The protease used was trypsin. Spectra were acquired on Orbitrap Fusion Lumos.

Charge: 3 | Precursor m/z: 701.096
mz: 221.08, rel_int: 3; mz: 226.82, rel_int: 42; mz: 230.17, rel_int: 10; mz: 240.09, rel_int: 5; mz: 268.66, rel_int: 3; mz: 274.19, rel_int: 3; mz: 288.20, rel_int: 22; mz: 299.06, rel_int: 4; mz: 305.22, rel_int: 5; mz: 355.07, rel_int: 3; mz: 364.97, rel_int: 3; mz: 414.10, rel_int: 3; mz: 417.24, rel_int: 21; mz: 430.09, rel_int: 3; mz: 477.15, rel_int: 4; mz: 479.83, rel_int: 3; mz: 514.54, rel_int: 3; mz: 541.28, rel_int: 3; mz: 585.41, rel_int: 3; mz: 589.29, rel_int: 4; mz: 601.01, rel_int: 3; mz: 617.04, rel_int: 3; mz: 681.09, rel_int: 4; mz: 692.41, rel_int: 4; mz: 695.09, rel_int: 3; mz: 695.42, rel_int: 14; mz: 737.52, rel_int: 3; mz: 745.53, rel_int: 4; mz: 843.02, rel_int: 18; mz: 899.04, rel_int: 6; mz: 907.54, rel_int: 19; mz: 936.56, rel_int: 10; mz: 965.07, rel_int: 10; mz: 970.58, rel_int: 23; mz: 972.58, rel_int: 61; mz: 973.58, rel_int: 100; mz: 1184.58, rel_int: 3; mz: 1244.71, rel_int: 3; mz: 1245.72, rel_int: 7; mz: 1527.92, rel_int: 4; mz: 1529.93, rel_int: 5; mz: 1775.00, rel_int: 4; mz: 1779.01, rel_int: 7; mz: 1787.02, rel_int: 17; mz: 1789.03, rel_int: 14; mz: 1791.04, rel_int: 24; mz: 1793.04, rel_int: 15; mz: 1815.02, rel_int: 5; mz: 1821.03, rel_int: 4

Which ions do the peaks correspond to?
y_2 (288.20) | y_3 (417.24) | y_5 (589.29) | b_1 (737.52) | b_2++ (585.41) | b_7++ (843.02) | b_8++ (907.54) | prec-H2O+++ (695.09) | prec-NH3+++ (695.42) | intact tag (305.22)

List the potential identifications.
1. [TMTpro]-K[TMTpro]K[TMTpro]TELGDELR (95%)

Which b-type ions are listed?
b1, b2, b7 and b8.

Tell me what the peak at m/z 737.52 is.
m/z 737.52 is labelled b_1, which refers to the first residue (K), charge 1+.

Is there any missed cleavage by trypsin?
Missed cleavages: 2; C-terminal to K1 and K2.

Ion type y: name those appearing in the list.
y2, y3 and y5.